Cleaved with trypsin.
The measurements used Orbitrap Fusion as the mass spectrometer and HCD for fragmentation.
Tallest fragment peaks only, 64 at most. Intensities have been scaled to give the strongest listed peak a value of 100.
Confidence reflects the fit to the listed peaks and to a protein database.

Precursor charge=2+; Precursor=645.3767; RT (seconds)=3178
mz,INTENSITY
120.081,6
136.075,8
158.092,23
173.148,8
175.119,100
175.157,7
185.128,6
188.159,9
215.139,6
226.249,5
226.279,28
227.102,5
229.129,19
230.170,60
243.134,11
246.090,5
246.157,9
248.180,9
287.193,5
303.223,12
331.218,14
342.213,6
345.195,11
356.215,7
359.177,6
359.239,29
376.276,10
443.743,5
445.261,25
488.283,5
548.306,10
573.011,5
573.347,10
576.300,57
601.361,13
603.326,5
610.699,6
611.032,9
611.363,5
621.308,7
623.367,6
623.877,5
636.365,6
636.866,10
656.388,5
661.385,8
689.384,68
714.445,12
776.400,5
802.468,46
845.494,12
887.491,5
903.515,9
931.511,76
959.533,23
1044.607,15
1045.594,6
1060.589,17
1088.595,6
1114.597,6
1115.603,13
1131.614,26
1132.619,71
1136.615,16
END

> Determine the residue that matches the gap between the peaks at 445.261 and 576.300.
The gap is 131.039, which matches methionine (M), residue mass 131.040.

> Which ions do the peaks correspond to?
175.119 [y1]; 246.157 [y2]; 359.239 [y3]; 488.283 [y4]; 601.361 [y5]; 714.445 [y6]; 845.494 [y7]; 959.533 [y8]; 331.218 [b1]; 445.261 [b2]; 576.300 [b3]; 689.384 [b4]; 802.468 [b5]; 931.511 [b6]; 158.092 [y1-NH3]; 229.129 [y2-NH3]; 342.213 [y3-NH3]; 303.223 [a1]; 548.306 [a3]; 661.385 [a4]; 903.515 [a6]; 636.365 [prec-H2O++]; 636.866 [prec-NH3++]; 185.128 [int. LA]; 215.139 [int. LE-CO]; 243.134 [int. LE]; 246.090 [int. NM]; 356.215 [int. LLE]; 359.177 [int. NML]; 230.170 [cleaved tag]

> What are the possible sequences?
1) [TMT6plex]-TNMLLELAR [99%]

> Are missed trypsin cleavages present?
No, none.

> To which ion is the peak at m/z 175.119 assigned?
mz=175.119; ion=y1; description=the last residue (R), charge 1+